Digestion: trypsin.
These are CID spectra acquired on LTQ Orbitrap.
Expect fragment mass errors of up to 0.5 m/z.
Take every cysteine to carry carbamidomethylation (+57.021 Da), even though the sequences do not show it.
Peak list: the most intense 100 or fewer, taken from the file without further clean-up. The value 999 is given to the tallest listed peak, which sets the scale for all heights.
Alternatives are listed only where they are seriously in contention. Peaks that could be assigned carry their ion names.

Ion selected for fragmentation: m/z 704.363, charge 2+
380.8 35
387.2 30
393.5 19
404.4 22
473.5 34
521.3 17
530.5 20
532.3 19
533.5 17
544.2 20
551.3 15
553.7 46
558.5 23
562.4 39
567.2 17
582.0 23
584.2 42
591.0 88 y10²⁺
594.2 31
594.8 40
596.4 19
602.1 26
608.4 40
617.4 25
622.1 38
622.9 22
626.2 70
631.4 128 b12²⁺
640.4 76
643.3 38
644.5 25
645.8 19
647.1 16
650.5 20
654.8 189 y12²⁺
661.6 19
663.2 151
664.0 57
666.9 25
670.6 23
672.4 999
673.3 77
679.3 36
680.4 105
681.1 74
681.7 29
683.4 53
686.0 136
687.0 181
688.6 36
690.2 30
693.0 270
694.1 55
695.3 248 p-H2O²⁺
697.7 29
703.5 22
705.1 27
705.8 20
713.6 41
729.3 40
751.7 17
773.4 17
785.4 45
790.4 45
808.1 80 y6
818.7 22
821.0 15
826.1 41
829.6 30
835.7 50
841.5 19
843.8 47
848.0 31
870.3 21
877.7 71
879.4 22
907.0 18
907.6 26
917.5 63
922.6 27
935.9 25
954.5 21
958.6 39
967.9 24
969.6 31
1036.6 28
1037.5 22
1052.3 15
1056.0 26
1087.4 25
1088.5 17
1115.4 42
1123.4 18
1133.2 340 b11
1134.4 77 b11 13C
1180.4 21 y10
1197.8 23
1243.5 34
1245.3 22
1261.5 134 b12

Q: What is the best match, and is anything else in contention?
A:
- VGAGSEVEM[Oxidation]KEKK | 99%

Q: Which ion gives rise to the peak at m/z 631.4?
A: The ion b12²⁺ accounts for m/z 631.4: the first 12 residues (VGAGSEVEMKEK), charge 2+.

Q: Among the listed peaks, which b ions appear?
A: b11 and b12.

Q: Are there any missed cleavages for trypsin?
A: missed=2; after K10 and K12.